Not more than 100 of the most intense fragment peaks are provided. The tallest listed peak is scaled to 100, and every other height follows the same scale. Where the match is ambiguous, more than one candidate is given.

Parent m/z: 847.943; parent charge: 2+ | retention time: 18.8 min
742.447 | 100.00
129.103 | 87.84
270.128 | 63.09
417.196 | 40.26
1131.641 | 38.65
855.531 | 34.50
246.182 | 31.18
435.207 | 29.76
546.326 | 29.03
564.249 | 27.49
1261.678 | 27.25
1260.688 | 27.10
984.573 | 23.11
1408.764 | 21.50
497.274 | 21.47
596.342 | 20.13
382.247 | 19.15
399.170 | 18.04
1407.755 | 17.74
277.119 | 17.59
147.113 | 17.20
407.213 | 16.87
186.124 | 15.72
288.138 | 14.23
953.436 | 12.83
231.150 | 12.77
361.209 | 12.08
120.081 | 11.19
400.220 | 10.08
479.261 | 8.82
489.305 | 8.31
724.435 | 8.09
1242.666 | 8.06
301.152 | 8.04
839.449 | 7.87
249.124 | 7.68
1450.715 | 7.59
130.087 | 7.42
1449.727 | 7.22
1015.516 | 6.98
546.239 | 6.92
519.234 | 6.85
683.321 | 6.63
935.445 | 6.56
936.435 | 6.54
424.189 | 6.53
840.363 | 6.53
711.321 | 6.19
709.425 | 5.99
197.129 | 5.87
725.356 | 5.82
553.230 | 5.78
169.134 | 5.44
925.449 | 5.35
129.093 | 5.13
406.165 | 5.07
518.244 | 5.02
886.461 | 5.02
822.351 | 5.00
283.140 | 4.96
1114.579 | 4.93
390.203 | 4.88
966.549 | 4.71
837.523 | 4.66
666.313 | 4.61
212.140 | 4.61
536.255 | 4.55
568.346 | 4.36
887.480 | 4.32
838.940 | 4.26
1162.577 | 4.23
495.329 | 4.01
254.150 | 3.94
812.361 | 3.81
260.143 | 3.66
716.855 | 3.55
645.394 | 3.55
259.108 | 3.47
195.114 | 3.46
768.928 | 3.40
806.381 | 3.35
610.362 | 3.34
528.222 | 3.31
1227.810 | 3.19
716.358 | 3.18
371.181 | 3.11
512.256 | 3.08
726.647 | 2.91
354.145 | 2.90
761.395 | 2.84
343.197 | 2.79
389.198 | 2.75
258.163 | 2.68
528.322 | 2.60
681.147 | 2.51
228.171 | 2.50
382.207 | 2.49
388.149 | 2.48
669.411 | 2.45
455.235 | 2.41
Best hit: KFDFDADLPVGKDVK selected as M+1
Estimated probability: 90%
Alternatives: n/a
Modified residues: none
Calculated monoisotopic mass: 1692.8723 Da
Intensity explained: 38%
Neutral mass: 1693.871 Da (M+1 peak)
Residues the ladder does not order: K1-D7
Peak identities: 120.081 (immonium F); 129.103 (y1-H2O); 130.087 (y1-NH3); 147.113 (y1); 228.171 (y2-H2O); 246.182 (y2); 254.150 (int. PVG); 258.163 (b2-H2O); 301.152 (int. GKD); 343.197 (y3-H2O); 361.209 (y3); 382.247 (int. PVGK); 400.220 (int. VGKD); 489.305 (y4); 497.274 (int. PVGKD); 546.326 (y5); 596.342 (int. PVGKDV); 645.394 (y6); 724.435 (y7-H2O); 742.447 (y7); 837.523 (y8-H2O); 855.531 (y8)

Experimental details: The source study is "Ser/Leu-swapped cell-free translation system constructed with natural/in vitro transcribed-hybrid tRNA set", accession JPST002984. Peptides translated from model mRNAs (M2/M3 with CU(U/C) or UC(U/C) codons) in an E. coli reconstituted cell-free translation system were analysed by LC-MS to assess amino acid misincorporation under a Ser/Leu-swapped genetic code. Experimental condition: organism: none (cell-free translation system, Escherichia coli components); material: cell-free translation products (peptides). enzyme=trypsin. Precursors were fragmented using HCD; instrument: Q Exactive.